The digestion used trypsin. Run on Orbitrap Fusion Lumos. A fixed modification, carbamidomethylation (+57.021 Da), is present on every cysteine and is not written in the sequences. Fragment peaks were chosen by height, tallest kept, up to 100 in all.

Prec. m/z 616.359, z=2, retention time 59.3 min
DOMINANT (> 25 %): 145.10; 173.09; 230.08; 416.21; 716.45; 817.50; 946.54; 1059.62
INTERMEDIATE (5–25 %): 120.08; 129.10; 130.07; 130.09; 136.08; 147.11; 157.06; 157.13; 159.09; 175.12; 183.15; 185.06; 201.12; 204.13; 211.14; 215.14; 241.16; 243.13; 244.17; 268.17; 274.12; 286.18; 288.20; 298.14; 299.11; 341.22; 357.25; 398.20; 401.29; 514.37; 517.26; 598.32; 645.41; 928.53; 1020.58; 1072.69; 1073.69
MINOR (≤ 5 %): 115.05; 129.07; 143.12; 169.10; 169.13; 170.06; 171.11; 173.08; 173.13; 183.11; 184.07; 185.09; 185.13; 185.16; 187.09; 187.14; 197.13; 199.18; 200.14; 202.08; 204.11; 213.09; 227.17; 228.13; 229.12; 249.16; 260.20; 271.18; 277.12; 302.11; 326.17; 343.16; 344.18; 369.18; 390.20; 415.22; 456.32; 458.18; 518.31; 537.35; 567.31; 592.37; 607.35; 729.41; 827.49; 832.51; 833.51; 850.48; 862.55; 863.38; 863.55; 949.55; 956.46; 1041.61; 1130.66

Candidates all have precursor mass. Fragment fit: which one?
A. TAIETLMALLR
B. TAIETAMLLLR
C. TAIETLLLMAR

Choice B (TAIETAMLLLR). b and y ions that find a matching peak: 11 for A, 13 for B and 9 for C.

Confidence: 99%
Annotation:
145.10	a_2
157.13	internal AI-CO
173.09	b_2
175.12	y_1
185.13	internal AI
199.18	internal LL-CO
215.14	internal IE-CO
227.17	internal LL
243.13	internal IE
268.17	b_3-H2O
271.18	y_2-NH3
286.18	b_3
288.20	y_2
326.17	internal IET-H2O
344.18	internal IET
401.29	y_3
415.22	b_4
514.37	y_4
607.35	precursor-H2O++
645.41	y_5
716.45	y_6
817.50	y_7
928.53	y_8-H2O
946.54	y_8
1041.61	y_9-H2O
1059.62	y_9
1130.66	y_10